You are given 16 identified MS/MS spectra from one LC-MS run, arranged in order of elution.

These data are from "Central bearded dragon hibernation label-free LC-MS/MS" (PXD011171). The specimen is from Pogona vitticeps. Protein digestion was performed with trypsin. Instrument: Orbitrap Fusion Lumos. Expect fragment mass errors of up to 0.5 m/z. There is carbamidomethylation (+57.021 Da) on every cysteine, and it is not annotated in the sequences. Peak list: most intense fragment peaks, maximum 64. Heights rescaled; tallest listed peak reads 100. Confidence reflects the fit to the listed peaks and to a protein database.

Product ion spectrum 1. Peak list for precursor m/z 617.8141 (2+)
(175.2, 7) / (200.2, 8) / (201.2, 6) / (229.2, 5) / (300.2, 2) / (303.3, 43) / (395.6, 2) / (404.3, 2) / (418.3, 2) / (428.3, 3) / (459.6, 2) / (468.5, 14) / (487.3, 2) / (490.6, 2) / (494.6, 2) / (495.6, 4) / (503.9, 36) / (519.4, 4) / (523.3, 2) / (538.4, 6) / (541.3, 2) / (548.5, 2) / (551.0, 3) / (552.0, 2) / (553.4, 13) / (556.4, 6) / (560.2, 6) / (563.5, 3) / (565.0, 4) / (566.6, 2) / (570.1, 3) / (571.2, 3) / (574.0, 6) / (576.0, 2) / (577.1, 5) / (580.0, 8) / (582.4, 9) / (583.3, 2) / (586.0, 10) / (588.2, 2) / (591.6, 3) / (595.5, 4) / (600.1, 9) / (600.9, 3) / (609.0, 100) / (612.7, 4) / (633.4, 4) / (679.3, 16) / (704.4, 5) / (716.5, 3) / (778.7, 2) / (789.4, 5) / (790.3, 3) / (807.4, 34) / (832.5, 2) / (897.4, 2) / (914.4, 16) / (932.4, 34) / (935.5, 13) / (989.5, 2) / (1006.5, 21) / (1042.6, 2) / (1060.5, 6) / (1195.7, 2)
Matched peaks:
175.2  y1
303.3  y2
418.3  y3
519.4  y4
679.3  y5
807.4  y6
404.3  y6^2
935.5  y7
468.5  y7^2
1006.5  y8
503.9  y8^2
553.4  y9^2
229.2  b2
300.2  b3
428.3  b4
556.4  b5
716.5  b6
932.4  b8
1060.5  b9
989.5  y8-17
538.4  b5-18
914.4  b8-18
1042.6  b9-18
609.0  precursor-18^2
Candidate peptides:
  EVAKQCTDKR | near certain

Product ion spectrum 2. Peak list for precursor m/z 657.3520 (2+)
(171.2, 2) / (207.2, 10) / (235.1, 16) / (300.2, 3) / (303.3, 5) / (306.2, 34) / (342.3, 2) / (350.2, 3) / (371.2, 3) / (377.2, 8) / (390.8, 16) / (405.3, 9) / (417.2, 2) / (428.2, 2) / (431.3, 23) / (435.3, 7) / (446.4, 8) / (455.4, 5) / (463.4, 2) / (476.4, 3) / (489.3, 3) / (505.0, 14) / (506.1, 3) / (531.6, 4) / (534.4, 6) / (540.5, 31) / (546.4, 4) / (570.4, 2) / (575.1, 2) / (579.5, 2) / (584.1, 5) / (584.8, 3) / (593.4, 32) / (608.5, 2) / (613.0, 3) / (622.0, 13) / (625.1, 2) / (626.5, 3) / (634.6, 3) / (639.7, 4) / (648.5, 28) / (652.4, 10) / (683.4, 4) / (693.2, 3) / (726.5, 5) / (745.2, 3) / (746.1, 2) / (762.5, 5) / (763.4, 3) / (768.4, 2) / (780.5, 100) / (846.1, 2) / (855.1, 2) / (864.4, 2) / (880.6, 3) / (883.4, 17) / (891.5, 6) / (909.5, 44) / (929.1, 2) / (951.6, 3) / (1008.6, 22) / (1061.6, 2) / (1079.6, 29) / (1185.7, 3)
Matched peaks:
303.3  y2
431.3  y3
546.4  y4
683.4  y5
342.3  y5^2
780.5  y6
390.8  y6^2
909.5  y7
455.4  y7^2
1008.6  y8
505.0  y8^2
1079.6  y9
540.5  y9^2
622.0  y10^2
235.1  b2
306.2  b3
405.3  b4
534.4  b5
768.4  b7
883.4  b8
762.5  y6-18
891.5  y7-18
446.4  y7-18^2
1061.6  y9-18
207.2  a2
377.2  a4
648.5  precursor-18^2
Candidate peptides:
  AYAVEPHDKRK | near certain

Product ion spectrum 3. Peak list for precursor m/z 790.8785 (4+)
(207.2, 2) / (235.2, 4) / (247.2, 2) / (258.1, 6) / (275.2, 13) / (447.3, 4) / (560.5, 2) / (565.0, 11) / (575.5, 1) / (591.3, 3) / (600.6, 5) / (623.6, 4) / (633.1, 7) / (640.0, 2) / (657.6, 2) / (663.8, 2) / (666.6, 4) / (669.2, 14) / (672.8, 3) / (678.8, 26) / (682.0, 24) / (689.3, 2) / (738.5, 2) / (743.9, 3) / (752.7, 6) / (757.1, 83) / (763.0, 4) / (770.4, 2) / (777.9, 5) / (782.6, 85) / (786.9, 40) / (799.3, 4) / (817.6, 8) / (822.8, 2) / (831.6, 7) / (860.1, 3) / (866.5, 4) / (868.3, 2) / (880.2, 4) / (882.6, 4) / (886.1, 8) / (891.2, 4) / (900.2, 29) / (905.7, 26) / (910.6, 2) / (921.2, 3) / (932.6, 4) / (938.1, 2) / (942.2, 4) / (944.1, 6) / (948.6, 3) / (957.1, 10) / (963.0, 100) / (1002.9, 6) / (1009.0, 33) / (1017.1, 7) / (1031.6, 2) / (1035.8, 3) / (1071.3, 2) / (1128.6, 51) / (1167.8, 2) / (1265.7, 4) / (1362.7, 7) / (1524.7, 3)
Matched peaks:
560.5  y5
817.6  y7
932.6  y8
1031.6  y9
1128.6  y10
565.0  y10^2
1265.7  y11
1362.7  y12
682.0  y12^2
942.2  y17^2
1167.8  y21^2
860.1  y23^3
905.7  y24^3
963.0  y26^3
275.2  b2
447.3  b4
831.6  b15^2
900.2  b16^2
948.6  b17^2
1017.1  b18^2
678.8  b18^3
957.1  y26-18^3
866.5  b8-18
Candidate peptides:
  HHGDHSRGHQEAQSPHPHPVDQEKTVGR | near certain

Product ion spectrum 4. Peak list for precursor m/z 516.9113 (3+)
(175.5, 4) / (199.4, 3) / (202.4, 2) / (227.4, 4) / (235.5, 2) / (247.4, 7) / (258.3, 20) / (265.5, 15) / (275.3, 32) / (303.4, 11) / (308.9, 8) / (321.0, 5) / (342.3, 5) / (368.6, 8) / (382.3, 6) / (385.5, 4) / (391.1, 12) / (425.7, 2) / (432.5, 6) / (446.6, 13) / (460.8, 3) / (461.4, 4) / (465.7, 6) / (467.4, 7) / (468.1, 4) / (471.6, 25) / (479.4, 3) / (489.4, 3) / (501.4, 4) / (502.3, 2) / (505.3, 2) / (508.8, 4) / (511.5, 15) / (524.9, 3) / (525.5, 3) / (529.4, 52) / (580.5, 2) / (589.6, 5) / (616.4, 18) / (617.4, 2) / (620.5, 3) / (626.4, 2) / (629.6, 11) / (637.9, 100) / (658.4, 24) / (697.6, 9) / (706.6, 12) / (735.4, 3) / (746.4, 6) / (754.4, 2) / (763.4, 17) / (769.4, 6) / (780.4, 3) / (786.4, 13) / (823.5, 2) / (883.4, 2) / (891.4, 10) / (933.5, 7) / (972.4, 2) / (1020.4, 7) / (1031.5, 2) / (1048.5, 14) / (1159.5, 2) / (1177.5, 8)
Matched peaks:
303.4  y2
529.4  y4
265.5  y4^2
658.4  y5
786.4  y6
933.5  y7
467.4  y7^2
1048.5  y8
524.9  y8^2
1177.5  y9
589.6  y9^2
637.9  y10^2
706.6  y11^2
471.6  y11^3
275.3  b2
501.4  b4
616.4  b5
763.4  b6
382.3  b6^2
891.4  b7
446.6  b7^2
1020.4  b8
769.4  y6-17
1031.5  y8-17
697.6  y11-18^2
617.4  b5 iso1
Candidate peptides:
  HHPEDFQEPEKR | near certain

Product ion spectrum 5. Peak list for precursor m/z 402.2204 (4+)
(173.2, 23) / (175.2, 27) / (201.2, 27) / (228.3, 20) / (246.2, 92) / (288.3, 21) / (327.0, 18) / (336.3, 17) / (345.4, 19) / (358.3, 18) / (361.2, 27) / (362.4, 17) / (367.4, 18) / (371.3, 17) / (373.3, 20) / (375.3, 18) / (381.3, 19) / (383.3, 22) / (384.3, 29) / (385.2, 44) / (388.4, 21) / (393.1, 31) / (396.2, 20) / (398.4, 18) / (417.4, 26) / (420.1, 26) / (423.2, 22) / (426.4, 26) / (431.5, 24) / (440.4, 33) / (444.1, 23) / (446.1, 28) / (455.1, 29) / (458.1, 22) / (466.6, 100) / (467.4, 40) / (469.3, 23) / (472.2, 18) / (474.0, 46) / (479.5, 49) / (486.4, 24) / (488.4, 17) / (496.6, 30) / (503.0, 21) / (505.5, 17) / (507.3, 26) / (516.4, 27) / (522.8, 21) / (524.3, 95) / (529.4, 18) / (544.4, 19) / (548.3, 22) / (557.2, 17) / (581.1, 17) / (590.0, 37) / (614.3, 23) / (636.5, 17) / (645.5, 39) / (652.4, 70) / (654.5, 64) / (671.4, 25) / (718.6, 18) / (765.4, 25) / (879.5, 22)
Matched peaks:
175.2  y1
246.2  y2
361.2  y3
524.3  y4
652.4  y5
765.4  y6
383.3  y6^2
879.5  y7
440.4  y7^2
496.6  y8^2
590.0  y10^2
654.5  y11^2
718.6  y12^2
479.5  y12^3
614.3  b6
507.3  y4-17
Candidate peptides:
  AVKEGELNLKYDAR | near certain

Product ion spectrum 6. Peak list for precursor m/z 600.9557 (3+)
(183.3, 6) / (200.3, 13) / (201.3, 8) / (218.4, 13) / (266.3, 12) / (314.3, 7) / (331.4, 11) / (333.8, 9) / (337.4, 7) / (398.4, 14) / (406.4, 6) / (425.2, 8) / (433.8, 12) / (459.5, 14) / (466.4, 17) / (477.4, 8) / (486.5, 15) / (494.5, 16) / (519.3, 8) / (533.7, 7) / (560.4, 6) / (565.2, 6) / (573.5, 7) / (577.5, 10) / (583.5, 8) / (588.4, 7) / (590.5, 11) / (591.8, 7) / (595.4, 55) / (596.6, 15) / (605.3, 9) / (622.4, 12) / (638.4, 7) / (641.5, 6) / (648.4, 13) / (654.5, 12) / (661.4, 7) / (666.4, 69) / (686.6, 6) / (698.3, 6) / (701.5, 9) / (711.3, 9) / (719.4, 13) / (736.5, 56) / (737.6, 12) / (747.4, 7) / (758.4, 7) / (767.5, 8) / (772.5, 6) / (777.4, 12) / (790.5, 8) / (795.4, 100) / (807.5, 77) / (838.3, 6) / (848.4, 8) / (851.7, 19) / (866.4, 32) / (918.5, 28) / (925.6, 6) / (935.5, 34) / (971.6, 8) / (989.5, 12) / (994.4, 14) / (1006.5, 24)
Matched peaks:
218.4  y2
331.4  y3
494.5  y4
622.4  y5
736.5  y6
807.5  y7
935.5  y8
1006.5  y9
266.3  b2
337.4  b3
466.4  b4
666.4  b6
333.8  b6^2
795.4  b7
398.4  b7^2
866.4  b8
433.8  b8^2
994.4  b9
590.5  b11^2
654.5  b12^2
314.3  y3-17
477.4  y4-17
790.5  y7-17
918.5  y8-17
648.4  b6-18
777.4  b7-18
638.4  a6
767.5  a7
737.6  y6 iso1
Candidate peptides:
  HQAEEAEAQANQYLAK | near certain

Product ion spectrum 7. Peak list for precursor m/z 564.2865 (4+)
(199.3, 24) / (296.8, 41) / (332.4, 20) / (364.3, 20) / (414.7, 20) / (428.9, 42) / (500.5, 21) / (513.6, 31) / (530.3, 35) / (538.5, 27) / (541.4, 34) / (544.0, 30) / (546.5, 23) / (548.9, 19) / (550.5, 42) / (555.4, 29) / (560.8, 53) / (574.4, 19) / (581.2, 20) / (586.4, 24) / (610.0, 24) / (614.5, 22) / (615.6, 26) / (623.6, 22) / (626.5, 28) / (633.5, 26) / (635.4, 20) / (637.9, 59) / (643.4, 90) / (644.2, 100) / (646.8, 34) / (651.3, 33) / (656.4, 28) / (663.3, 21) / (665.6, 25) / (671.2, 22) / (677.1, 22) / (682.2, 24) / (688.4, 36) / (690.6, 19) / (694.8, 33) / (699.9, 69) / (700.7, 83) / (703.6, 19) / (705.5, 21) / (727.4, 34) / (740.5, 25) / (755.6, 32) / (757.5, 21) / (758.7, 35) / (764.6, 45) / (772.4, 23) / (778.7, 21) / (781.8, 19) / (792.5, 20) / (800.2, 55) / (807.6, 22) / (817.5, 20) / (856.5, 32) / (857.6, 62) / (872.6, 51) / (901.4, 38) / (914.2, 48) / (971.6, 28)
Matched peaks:
530.3  y4
757.5  y6
872.6  y7
971.6  y8
550.5  y9^2
699.9  y12^2
764.6  y13^2
800.2  y14^2
656.4  b6
727.4  b7
364.3  b7^2
856.5  b8
626.5  y5-17
633.5  b12-18^2
428.9  b8^2 or b12^3
643.4  y5 or y11^2
703.6  b19^3 or y19-18^3
740.5  y6-17 or b14-18^2
Candidate peptides:
  KHADGM[Oxidation]AELGEQVDNLQRVK | near certain

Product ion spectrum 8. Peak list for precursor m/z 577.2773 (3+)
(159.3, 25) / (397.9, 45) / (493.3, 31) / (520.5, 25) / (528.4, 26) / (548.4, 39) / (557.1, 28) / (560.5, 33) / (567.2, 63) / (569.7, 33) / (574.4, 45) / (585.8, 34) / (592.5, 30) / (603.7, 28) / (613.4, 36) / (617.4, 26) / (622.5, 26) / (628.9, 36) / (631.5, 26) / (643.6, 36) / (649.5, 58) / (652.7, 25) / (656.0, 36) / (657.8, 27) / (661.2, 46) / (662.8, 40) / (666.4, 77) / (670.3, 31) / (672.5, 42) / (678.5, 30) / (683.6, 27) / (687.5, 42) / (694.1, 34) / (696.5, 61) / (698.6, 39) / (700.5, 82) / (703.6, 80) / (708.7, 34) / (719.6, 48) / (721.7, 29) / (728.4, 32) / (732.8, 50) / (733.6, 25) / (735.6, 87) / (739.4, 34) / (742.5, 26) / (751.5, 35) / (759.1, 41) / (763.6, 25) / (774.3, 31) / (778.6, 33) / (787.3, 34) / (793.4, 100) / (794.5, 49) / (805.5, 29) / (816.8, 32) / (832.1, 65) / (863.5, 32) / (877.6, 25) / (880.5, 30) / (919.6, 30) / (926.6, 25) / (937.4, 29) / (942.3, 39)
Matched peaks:
567.2  y5
696.5  y6
793.4  y7
569.7  y11^2
493.3  b4
592.5  b5
649.5  b6
937.4  b9
778.6  b15^2
631.5  b6-18
805.5  b8-18
794.5  y7 iso1
Candidate peptides:
  HLLEVGSSNPESSMSR | near certain

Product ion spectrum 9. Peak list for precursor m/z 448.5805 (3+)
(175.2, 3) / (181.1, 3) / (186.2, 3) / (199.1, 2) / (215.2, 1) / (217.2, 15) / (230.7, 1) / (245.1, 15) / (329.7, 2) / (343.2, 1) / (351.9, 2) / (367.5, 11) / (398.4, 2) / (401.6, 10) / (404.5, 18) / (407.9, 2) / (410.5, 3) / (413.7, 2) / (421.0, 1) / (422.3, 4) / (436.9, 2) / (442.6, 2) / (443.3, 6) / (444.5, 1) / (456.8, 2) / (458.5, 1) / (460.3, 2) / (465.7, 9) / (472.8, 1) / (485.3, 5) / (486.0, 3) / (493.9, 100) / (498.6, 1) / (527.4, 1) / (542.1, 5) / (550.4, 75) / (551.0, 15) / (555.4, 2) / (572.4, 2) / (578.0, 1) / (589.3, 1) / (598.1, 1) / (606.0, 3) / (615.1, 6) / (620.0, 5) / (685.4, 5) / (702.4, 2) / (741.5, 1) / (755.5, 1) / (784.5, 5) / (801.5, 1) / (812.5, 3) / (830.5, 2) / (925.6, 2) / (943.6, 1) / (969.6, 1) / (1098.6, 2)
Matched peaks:
175.2  y1
460.3  y3
351.9  y5^2
401.6  y6^2
465.7  y7^2
493.9  y8^2
550.4  y9^2
367.5  y9^3
615.1  y10^2
410.5  y10^3
245.1  b2
572.4  y4-17
685.4  y5-17
784.5  y6-17
606.0  y10-18^2
404.5  y10-18^3
217.2  a2
Candidate peptides:
  DEIGKVLERER | near certain

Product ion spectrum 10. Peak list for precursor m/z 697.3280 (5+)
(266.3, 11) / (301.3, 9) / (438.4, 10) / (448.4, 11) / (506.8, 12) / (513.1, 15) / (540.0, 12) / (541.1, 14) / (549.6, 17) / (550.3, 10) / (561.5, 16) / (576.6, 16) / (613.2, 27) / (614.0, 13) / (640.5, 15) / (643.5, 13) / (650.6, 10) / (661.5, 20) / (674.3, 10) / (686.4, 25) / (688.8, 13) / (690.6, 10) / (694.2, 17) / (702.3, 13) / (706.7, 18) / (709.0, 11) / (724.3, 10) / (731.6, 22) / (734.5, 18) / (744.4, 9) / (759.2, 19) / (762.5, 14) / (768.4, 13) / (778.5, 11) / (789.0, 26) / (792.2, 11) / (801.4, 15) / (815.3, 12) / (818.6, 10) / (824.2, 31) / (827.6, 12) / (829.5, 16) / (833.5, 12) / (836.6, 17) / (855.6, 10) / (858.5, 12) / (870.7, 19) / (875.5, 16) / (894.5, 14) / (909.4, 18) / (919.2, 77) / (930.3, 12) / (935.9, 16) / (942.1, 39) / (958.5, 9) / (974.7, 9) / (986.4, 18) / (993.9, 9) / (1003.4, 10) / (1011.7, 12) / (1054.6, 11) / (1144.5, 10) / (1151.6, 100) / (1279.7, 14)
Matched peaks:
301.3  y3
448.4  y4
561.5  y5
894.5  y8
1054.6  y9
1151.6  y10
1279.7  y11
640.5  y11^2
709.0  y12^2
870.7  y14^2
919.2  y15^2
1011.7  y17^2
909.4  y24^3
661.5  b6
541.1  b11^2
824.2  b16^2
643.5  b6-18
731.6  y7 or b14^2
694.2  precursor-18^5
Candidate peptides:
  CGKTLTPGGHAEHDGQPYCHKPCYGILFGPK | near certain

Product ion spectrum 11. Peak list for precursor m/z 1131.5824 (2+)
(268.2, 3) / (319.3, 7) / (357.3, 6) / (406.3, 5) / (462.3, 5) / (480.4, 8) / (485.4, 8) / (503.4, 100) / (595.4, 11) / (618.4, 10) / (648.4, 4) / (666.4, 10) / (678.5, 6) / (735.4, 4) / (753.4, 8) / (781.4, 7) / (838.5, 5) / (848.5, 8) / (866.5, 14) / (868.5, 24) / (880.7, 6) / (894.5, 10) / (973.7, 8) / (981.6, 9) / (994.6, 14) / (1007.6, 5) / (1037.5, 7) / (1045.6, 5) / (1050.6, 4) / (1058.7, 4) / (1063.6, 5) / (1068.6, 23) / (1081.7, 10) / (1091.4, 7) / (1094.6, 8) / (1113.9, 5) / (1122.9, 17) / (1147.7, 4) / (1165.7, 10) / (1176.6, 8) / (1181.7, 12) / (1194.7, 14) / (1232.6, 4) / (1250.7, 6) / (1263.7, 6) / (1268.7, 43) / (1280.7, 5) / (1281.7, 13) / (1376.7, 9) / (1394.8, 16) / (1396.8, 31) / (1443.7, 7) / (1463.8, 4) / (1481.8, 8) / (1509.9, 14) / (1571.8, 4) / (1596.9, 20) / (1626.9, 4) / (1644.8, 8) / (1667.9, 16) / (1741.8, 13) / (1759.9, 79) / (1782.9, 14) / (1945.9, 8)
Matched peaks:
319.3  y3
406.3  y4
503.4  y5
618.4  y6
781.4  y7
868.5  y8
981.6  y9
1068.6  y10
1181.7  y11
1268.7  y12
1396.8  y13
1509.9  y14
1596.9  y15
1667.9  y16
1782.9  y17
1945.9  y18
973.7  y18^2
1037.5  y19^2
480.4  b4
595.4  b5
666.4  b6
753.4  b7
866.5  b8
994.6  b9
1081.7  b10
1194.7  b11
1281.7  b12
1394.8  b13
1481.8  b14
1644.8  b15
1759.9  b16
1058.7  b20^2
485.4  y5-18
1050.6  y10-18
1250.7  y12-18
462.3  b4-18
648.4  b6-18
735.4  b7-18
848.5  b8-18
1063.6  b10-18
1176.6  b11-18
1263.7  b12-18
1376.7  b13-18
1463.8  b14-18
1626.9  b15-18
1741.8  b16-18
838.5  a8
1122.9  precursor-18^2
Candidate peptides:
  STKYDASLKSLSISYDPSTAK | near certain

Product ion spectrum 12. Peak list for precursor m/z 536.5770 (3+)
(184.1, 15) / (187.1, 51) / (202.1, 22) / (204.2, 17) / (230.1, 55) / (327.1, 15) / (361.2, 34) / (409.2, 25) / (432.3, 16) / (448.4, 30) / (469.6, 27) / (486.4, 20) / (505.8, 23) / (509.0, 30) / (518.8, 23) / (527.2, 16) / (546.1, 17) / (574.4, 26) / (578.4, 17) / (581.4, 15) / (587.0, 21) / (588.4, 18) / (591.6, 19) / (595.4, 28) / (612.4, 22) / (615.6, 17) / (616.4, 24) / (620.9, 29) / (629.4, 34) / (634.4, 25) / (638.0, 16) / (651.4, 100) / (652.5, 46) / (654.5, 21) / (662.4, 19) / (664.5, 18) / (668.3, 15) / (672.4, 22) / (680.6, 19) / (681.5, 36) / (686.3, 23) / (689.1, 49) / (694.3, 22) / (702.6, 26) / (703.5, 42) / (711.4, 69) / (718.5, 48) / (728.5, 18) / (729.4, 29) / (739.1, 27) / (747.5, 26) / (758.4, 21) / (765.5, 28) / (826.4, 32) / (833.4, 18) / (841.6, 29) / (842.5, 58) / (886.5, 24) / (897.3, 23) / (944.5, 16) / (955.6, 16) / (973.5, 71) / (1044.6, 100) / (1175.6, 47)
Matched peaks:
204.2  y2
747.5  y13^2
230.1  b2
361.2  b3
432.3  b4
527.2  b9^2
629.4  b11^2
202.1  a2
Candidate peptides:
  NDMASKYKDFGFQG | near certain

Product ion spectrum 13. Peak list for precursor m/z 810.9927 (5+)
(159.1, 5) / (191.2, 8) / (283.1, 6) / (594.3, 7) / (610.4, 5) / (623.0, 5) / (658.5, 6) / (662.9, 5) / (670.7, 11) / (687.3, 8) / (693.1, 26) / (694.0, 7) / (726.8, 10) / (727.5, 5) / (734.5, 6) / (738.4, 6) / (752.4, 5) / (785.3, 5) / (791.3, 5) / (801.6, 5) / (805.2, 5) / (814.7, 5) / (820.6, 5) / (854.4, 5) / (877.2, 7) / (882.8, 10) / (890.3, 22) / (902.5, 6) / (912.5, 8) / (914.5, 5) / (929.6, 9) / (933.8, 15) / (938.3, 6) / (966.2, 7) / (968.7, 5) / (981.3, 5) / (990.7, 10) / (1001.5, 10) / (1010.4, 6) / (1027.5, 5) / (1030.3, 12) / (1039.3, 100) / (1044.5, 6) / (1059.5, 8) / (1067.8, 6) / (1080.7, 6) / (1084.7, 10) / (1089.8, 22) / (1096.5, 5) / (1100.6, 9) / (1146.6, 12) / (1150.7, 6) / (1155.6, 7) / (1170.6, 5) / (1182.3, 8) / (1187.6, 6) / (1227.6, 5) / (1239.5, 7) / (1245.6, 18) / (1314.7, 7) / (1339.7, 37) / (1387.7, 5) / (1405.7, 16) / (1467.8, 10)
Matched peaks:
929.6  y8
1155.6  y10
1339.7  y12
670.7  y12^2
1467.8  y13
734.5  y13^2
890.3  y16^2
933.8  y17^2
990.7  y18^2
1039.3  y19^2
693.1  y19^3
1089.8  y20^2
726.8  y20^3
1182.3  y21^2
1239.5  y22^2
882.8  y24^3
1146.6  b10
1245.6  b11
1405.7  b12
854.4  y7-18
912.5  y8-17
1030.3  y19-18^2
1314.7  y24-18^2
1387.7  b12-18
1027.5  b18-18^2
1084.7  b19-18^2
191.2  a2
159.1  imm W
Candidate peptides:
  AFQFVETHGEVCPANWTPNSPTIKPSPEGSKEYFAK | very likely

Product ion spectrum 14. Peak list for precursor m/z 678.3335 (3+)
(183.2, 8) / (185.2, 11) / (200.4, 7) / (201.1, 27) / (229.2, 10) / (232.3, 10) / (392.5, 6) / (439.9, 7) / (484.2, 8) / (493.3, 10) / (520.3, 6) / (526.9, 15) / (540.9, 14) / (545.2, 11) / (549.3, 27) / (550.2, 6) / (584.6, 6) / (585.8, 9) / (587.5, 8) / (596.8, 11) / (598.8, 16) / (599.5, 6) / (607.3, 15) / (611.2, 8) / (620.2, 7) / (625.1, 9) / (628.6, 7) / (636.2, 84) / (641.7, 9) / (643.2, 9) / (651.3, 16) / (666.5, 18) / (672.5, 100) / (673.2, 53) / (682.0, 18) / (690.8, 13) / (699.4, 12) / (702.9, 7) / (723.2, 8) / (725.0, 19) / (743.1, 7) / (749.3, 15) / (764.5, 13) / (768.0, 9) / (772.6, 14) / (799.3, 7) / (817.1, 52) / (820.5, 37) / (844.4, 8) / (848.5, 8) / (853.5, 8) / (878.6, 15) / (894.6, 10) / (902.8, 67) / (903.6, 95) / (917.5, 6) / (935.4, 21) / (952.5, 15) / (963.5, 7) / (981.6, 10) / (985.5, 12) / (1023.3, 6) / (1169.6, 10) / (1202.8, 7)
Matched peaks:
232.3  y2
549.3  y5
636.2  y6
749.3  y7
820.5  y8
935.4  y9
817.1  y14^2
545.2  y14^3
902.8  y16^2
952.5  y17^2
229.2  b2
587.5  b5
985.5  b8
493.3  b8^2
607.3  b10^2
643.2  b11^2
699.4  b12^2
743.1  b13^2
917.5  y9-18
853.5  b7-18
540.9  b9-18^2
201.1  a2 or b4^2
672.5  precursor-18^3
550.2  y5 iso1
Candidate peptides:
  EVGDWRKNIDALSGMEGR | near certain

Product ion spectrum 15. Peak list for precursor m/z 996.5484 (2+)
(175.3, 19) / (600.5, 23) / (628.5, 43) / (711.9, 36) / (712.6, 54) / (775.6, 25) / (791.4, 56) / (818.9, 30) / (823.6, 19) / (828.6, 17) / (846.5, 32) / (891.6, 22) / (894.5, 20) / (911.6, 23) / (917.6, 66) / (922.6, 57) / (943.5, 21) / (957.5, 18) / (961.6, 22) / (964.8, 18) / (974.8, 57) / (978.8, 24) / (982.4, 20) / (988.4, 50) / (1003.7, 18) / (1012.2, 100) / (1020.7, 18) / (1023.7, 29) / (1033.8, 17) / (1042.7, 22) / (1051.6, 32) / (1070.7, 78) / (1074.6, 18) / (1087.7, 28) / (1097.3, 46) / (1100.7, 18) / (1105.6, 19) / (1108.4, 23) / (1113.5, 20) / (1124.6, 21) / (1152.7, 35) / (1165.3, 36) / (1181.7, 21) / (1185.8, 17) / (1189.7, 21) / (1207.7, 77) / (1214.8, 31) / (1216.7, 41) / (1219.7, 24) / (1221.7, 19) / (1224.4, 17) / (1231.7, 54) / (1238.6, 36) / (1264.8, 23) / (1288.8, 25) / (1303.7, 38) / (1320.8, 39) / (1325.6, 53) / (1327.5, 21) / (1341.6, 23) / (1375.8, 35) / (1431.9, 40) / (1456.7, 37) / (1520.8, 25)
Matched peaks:
175.3  y1
1070.7  y9
1207.7  y10
1320.8  y11
1520.8  y13
922.6  b8
1219.7  b11
1189.7  y10-18
894.5  a8
Candidate peptides:
  LNEDSLLHAPEFIIKPR | very likely

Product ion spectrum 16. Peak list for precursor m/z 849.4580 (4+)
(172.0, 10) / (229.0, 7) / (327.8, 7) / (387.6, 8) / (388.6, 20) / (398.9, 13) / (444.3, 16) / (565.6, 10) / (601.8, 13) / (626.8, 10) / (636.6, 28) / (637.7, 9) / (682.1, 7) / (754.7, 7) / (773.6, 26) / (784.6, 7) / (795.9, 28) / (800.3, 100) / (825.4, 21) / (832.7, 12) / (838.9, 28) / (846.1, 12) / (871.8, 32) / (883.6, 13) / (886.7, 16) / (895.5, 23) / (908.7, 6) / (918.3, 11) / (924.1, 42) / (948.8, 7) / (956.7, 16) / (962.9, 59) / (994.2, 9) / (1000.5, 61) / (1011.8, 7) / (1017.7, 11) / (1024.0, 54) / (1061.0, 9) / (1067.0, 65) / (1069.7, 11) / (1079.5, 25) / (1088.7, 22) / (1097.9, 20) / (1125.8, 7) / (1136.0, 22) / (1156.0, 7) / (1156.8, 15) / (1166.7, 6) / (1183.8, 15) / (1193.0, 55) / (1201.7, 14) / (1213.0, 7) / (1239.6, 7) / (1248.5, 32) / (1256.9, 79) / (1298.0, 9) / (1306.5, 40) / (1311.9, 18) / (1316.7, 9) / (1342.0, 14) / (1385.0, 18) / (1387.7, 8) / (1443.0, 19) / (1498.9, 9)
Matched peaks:
565.6  y4
636.6  y5
773.6  y6
387.6  y6^2
886.7  y7
1088.7  y9
1201.7  y10
601.8  y10^2
1316.7  y11
1387.7  y12
1079.5  y19^2
1136.0  y20^2
1193.0  y21^2
795.9  y21^3
1256.9  y22^2
1306.5  y23^2
1342.0  y24^2
924.1  y25^3
1443.0  y26^2
784.6  b8
883.6  b9
1011.8  b10
1125.8  b11
1097.9  b21^2
1311.9  b25^2
1183.8  y10-18 or y21-18^2
637.7  y5 iso1
Candidate peptides:
  VVKALDSAVQNLDNIRGTLADLSDLHAYNLR | near certain